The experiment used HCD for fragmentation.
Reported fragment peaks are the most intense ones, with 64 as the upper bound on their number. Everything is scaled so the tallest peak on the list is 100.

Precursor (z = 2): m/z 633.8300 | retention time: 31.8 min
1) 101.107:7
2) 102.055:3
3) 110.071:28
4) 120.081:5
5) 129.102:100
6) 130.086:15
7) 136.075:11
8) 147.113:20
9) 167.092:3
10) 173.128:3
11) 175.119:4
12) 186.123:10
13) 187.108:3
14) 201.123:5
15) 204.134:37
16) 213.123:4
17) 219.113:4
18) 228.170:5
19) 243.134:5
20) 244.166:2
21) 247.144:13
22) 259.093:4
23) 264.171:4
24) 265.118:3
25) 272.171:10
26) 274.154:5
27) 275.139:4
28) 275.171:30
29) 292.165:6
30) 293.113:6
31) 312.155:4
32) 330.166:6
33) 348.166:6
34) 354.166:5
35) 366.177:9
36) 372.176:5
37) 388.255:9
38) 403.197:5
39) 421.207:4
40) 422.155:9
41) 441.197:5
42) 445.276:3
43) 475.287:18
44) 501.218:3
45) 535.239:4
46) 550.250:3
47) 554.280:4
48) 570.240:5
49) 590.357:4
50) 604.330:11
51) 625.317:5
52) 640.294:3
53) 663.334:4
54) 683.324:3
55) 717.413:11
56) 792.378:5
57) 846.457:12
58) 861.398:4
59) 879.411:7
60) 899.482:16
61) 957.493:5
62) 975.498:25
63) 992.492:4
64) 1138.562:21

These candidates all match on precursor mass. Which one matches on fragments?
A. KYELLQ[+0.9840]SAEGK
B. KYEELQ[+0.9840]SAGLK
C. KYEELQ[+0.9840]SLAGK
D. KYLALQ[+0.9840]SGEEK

C. Count the b and y ions that match: 7 for A, 14 for B, 17 for C and 4 for D.

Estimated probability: 99%
Peak annotations: a1 (101.11), immonium E (102.06), y1-H2O (129.10), y1-NH3 (130.09), immonium Y (136.08), y1 (147.11), SL-CO internal (173.13), y2-H2O (186.12), y2-NH3 (187.11), SL internal (201.12), y2 (204.13), EL internal (243.13), EE internal (259.09), a2 (264.17), YE-CO internal (265.12), b2-H2O (274.15), b2-NH3 (275.14), y3 (275.17), b2 (292.17), YE internal (293.11), LQ[+0.9840]S-H2O internal (312.16), LQ[+0.9840]S internal (330.17), EEL-H2O internal (354.17), EEL internal (372.18), y4 (388.26), b3-H2O (403.20), b3 (421.21), YEE internal (422.16), y5 (475.29), EELQ[+0.9840] internal (501.22), YEEL internal (535.24), b4 (550.25), y6 (604.33), prec-NH3^2 (625.32), b5 (663.33), y7 (717.41), b6 (792.38), y8 (846.46), b7-H2O (861.40), b7 (879.41), y9-H2O (957.49), y9 (975.50), b8 (992.49), y10 (1138.56)